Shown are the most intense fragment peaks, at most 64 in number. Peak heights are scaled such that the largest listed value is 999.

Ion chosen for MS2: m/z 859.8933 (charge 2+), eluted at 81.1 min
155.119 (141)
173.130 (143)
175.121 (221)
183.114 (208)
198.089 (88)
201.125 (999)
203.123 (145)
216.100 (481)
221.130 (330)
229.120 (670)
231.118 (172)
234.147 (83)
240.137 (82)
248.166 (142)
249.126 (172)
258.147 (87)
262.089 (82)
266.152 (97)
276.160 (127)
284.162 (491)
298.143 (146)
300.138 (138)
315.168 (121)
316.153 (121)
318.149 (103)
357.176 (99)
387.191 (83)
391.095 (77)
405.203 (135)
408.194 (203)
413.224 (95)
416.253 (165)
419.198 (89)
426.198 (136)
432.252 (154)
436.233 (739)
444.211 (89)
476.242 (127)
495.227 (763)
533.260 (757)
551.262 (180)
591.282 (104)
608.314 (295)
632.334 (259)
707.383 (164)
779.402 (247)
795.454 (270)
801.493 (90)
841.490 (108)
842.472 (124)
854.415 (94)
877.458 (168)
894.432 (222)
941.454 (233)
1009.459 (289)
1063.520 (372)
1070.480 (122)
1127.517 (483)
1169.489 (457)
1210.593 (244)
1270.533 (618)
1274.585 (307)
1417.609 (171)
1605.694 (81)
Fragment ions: 173.130 is a2, 183.114 is b2-18, 201.125 is b2, 258.147 is y2-18, 276.160 is y2, 284.162 is b3-18, 387.191 is y3-18, 391.095 is C[Carbamidomethyl]DD internal, 405.203 is y3, 419.198 is DFVG internal, 476.242 is y4, 533.260 is y5, 632.334 is y6, 779.402 is y7, 894.432 is y8, 1009.459 is y9, 1169.489 is y10, 1270.533 is y11, 1417.609 is y12, 1605.694 is y14
Putative peptide: ISTFTC[Carbamidomethyl]DDFVGAEEK (prob. 0.90)
Mods: carbamidomethylation on C6; Error: +12.5 ppm; Matched intensity: 38%; Backbone bonds with an ion: 13 of 14; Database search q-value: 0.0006; Residues whose order the peaks leave open: E14-K15

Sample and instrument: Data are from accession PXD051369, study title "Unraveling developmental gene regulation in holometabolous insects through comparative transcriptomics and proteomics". The sample was obtained from Bombyx mori. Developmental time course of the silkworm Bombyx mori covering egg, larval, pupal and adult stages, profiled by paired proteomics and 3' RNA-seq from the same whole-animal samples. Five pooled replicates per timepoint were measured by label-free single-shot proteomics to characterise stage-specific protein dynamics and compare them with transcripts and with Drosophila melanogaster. Sample conditions: material: whole animal; time: egg, freshly laid (white); stage: egg. Digestion protease: trypsin. Setup: Orbitrap Exploris 480, HCD.